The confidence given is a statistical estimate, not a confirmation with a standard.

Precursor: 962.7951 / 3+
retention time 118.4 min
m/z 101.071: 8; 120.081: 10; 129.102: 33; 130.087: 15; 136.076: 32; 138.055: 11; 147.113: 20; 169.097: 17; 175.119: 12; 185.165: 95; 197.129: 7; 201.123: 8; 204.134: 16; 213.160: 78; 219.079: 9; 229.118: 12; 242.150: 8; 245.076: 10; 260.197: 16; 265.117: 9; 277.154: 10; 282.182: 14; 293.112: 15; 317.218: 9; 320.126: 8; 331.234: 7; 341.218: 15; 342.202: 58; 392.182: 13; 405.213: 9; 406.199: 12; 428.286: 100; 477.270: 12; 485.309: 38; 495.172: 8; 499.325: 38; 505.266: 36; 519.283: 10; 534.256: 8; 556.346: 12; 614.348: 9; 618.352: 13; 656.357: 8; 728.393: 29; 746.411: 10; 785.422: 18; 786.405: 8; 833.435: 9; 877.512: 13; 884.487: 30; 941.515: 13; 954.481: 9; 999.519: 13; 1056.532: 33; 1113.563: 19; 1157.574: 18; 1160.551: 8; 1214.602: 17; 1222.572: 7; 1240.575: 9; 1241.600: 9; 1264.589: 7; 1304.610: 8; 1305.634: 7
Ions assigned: 101.071 is imm. Q, 129.102 is y1-H2O, 130.087 is y1-NH3, 136.076 is imm. Y, 147.113 is y1, 169.097 is int(AP), 185.165 is a2, 201.123 is int(VE-CO), 213.160 is b2, 219.079 is int(AM[Oxidation]), 229.118 is int(VE), 242.150 is int(LQ), 245.076 is int(DE), 260.197 is y2, 265.117 is int(EY-CO), 277.154 is int(YL), 282.182 is int(PAL), 293.112 is int(EY), 320.126 is int(TAM[Oxidation]), 331.234 is y3, 342.202 is b3, 392.182 is int(VEY), 405.213 is int(YLQ), 406.199 is int(EYL), 428.286 is y4, 477.270 is a4, 495.172 is int(SYDE), 499.325 is y5, 505.266 is b4, 534.256 is int(EYLQ), 614.348 is y6, 618.352 is b5, 728.393 is y7, 746.411 is b6, 833.435 is b7, 884.487 is y9, 1056.532 is y10, 1113.563 is y11, 1214.602 is y12, 1222.572 is b10-H2O, 1240.575 is b10, 1264.589 is y23-NH3++
Proposed peptide: IVEYLQSYDEITAM[Oxidation]TGD[Carbamidomethyl]GVNDAPALK (low); IVEYLQSYDEITAM[Oxidation]TGDGVND[Carbamidomethyl]APALK (very low)
These differ only in where the modification sits.
Neutral mass: 2885.363 Da

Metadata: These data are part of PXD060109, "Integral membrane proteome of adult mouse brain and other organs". The sample under study is from Mus musculus. Recorded for this sample: genotype: wild type; material: skeletal muscle; extract: integral membrane fraction (carbonate-extracted); time: adult. For digestion, trypsin was used.